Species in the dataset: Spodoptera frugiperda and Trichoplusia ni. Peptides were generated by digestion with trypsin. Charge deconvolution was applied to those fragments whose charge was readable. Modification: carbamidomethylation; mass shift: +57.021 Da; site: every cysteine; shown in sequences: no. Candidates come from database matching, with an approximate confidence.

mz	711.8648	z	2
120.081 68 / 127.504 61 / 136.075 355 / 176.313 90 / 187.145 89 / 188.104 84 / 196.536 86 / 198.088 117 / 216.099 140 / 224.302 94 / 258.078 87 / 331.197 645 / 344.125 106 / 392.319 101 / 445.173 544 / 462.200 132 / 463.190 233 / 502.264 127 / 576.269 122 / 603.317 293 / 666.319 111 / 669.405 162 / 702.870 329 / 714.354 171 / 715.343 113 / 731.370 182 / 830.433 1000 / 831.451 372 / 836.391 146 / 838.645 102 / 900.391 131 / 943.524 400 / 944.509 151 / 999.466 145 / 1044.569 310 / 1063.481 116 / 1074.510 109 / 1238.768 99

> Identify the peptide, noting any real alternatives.
QSYTIVQTGNPSK
Assignment confidence: 99%

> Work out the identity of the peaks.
[(136.075, "immonium Y"), (188.104, "a2"), (198.088, "b2-H2O"), (216.099, "b2"), (331.197, "y3"), (462.200, "b4-H2O"), (463.190, "b4-NH3"), (502.264, "y5"), (576.269, "b5-NH3"), (603.317, "y6"), (702.870, "prec-H2O++"), (714.354, "y7-NH3"), (731.370, "y7"), (830.433, "y8"), (943.524, "y9"), (1044.569, "y10"), (1074.510, "b10-H2O")]

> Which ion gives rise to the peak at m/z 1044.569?
m/z 1044.569 represents y10, namely the last 10 residues (TIVQTGNPSK), charge 1+.

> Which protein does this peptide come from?
SFRICE_022037 (SFRICE_022037, A0A2H1VA64, Spodoptera frugiperda), residues 546 to 558; it is shared, with other genes numbering 2.

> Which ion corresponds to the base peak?
That's y8 at m/z 830.433, in other words the last 8 residues (VQTGNPSK), charge 1+.

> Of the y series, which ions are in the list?
y3, y5, y6, y7, y8, y9 and y10.